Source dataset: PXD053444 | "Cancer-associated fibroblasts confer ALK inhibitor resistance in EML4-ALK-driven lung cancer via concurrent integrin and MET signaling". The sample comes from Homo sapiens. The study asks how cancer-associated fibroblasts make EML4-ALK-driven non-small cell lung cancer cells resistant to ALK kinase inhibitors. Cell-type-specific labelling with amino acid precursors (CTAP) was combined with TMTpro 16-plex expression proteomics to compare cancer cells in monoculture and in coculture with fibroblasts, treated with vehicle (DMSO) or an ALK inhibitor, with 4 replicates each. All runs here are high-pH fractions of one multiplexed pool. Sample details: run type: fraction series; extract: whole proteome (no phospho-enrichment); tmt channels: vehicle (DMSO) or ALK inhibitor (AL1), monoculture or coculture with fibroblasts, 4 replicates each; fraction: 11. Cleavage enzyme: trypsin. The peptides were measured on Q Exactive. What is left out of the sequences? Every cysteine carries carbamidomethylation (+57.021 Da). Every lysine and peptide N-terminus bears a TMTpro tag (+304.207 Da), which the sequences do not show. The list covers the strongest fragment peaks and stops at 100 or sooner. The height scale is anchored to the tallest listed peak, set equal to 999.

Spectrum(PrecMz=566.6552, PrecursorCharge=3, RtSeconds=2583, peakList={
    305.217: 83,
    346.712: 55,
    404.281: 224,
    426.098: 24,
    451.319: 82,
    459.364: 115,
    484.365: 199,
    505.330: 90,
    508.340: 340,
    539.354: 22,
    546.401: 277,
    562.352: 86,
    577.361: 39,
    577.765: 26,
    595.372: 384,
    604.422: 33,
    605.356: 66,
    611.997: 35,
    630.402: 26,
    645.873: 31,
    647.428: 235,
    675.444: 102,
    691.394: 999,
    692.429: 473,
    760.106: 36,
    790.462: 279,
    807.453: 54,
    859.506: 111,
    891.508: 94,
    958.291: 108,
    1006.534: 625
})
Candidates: {"VTGEVTDPSGK": "near certain"}
Elemental formula: C61[13C]14H126N14[15N]4O25
Theoretical neutral mass: 1696.9493 Da
Error: -3.2 ppm
Bonds covered: 10 of 10
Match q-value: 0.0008
Protein match: Oxysterol-binding protein 1 (OSBP, P22059)
Residues: 627-637
Organism: Homo sapiens
Marked peaks: 346.712 -> y4(2+); 404.281 -> b1; 451.319 -> y1; 505.330 -> b2; 508.340 -> y2; 562.352 -> b3; 577.361 -> y3-H2O; 595.372 -> y3; 691.394 -> b4; 692.429 -> y4; 790.462 -> b5; 807.453 -> y5; 891.508 -> b6; 1006.534 -> b7